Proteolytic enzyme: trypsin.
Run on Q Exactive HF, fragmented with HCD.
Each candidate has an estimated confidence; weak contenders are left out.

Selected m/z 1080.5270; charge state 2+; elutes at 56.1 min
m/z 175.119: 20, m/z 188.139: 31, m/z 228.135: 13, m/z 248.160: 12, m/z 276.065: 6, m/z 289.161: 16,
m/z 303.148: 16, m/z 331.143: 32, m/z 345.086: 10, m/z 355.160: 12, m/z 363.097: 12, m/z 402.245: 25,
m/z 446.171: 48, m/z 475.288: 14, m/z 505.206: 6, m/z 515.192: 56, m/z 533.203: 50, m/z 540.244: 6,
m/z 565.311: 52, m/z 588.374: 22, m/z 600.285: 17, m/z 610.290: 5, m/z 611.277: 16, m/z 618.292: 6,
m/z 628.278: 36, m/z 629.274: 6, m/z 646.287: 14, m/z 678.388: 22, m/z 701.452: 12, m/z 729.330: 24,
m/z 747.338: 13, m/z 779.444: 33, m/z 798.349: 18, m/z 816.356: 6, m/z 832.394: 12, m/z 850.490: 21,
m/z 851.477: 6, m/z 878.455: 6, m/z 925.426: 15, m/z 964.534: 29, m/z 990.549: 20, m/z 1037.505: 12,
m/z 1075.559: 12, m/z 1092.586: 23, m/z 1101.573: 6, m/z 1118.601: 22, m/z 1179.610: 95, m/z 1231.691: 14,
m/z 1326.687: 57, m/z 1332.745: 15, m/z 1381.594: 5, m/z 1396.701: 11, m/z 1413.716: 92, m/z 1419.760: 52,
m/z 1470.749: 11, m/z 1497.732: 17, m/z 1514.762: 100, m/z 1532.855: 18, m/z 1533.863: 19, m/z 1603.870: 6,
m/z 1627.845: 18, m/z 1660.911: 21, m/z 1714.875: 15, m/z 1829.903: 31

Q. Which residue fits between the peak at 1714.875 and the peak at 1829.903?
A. The two peaks differ by 115.028; this matches aspartate (D), residue mass 115.027.

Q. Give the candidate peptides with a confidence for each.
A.
  (+57.02)-LC(+57.02)DSLTSFSQNATLYLNR | 0.90

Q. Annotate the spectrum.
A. y(1)+ 175.12, y(2)+ 289.16, y(3)+ 402.25, y(4)+ 565.31, y(5)+ 678.39, y(6)+ 779.44, y(7)+ 850.49, y(8)+ 964.53, y(9)+ 1092.59, y(10)+ 1179.61, y(11)+ 1326.69, y(12)+ 1413.72, y(13)+ 1514.76, y(14)+ 1627.85, y(15)+ 1714.88, y(16)+ 1829.90, b(2)+ 331.14, b(3)+ 446.17, b(4)+ 533.20, b(5)+ 646.29, b(6)+ 747.34, b(12)+ 1381.59, y(9)-NH3+ 1075.56, y(12)-NH3+ 1396.70, y(13)-NH3+ 1497.73, b(4)-H2O+ 515.19, b(5)-H2O+ 628.28, b(6)-H2O+ 729.33, b(7)-H2O+ 816.36, a(2)+ 303.15, a(4)+ 505.21, a(5)+ 618.29, int(LN) 228.14, int(C(+57.02)D) 276.07, int(C(+57.02)DS-H2O) 345.09, int(C(+57.02)DS) 363.10

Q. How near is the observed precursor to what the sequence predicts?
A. Error +3.6 ppm vs. calculated m/z 1080.5231.

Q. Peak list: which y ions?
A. y1, y2, y3, y4, y5, y6, y7, y8, y9, y10, y11, y12, y13, y14, y15 and y16.

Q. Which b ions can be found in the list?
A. b2, b3, b4, b5, b6 and b12.

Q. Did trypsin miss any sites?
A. None were missed.